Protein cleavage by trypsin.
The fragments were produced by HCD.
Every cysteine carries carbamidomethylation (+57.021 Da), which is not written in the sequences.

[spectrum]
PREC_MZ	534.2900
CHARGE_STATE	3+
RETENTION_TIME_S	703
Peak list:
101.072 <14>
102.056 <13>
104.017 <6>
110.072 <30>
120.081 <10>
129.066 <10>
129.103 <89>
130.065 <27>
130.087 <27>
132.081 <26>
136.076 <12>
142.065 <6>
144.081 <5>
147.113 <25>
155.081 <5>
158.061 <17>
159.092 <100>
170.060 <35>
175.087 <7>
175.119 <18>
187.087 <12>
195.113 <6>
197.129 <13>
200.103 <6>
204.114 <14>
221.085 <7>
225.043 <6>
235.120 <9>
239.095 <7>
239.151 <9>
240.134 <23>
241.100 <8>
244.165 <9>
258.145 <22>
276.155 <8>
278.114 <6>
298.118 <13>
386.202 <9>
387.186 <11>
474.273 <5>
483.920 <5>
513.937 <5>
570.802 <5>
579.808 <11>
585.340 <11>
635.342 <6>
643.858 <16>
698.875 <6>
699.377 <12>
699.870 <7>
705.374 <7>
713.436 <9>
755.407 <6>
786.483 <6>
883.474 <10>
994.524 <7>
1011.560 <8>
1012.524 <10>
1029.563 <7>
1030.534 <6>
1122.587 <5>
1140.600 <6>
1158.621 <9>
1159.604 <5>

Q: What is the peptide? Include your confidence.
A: {"WQKEQDRLLQEK": "very likely, 90%"}

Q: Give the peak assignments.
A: 159.092 immonium W, 129.103 y1-H2O, 130.087 y1-NH3, 130.065 y2-NH3++, 147.113 y1, 258.145 y2-H2O, 643.858 y10++, 101.072 immonium Q, 102.056 immonium E, 298.118 b2-NH3, 699.377 y11-NH3++, 579.808 y9++, 387.186 y3-NH3, 1012.524 y8-NH3, 386.202 y3-H2O, 1158.621 y9, 276.155 y2, 1011.560 y8-H2O, 1029.563 y8, 786.483 y6, 635.342 y10-NH3++, 1140.600 y9-H2O, 698.875 y11-H2O++, 570.802 y9-H2O++